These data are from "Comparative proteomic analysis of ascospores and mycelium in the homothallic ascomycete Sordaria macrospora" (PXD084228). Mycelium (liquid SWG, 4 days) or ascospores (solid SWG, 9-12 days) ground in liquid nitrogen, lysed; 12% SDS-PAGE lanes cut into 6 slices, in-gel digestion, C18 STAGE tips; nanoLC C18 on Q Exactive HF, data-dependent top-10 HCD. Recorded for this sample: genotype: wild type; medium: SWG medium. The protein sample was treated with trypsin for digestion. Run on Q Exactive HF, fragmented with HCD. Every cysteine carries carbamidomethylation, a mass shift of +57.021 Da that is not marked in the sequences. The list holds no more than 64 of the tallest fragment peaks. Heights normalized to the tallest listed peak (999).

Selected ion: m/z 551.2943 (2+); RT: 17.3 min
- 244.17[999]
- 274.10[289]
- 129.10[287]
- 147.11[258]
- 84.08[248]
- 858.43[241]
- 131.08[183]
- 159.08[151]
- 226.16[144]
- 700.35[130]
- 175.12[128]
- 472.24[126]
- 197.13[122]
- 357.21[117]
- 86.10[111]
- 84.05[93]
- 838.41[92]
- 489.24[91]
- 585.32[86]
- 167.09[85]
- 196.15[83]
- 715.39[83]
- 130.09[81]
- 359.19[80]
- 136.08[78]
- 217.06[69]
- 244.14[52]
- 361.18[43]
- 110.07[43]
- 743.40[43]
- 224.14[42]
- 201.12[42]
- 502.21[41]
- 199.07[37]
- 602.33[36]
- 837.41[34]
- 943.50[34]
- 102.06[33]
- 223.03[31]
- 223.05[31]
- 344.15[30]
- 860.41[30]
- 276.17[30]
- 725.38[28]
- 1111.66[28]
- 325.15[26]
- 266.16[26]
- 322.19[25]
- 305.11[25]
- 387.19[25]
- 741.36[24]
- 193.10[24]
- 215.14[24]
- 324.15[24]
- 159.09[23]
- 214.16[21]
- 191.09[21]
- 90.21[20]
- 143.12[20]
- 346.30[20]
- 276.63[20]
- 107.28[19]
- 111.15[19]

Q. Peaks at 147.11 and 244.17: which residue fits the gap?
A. Measured gap 97.06 versus residue mass 97.05: a match to proline (P).

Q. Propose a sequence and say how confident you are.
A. SADIDKLDPK - high, 99%

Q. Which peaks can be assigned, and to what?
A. 84.08 imm. K-NH3, 86.10 imm. L/I, 129.10 y(1)-H2O+, 130.09 y(1)-NH3+, 131.08 a(2)+, 147.11 y(1)+, 159.08 b(2)+, 226.16 y(2)-H2O+, 244.17 y(2)+, 274.10 b(3)+, 357.21 int IDK, 359.19 y(3)+, 387.19 b(4)+, 472.24 int DIDK, 502.21 b(5)+, 715.39 y(6)+, 725.38 b(7)-H2O+, 743.40 b(7)+, 858.43 b(8)+, 943.50 y(8)+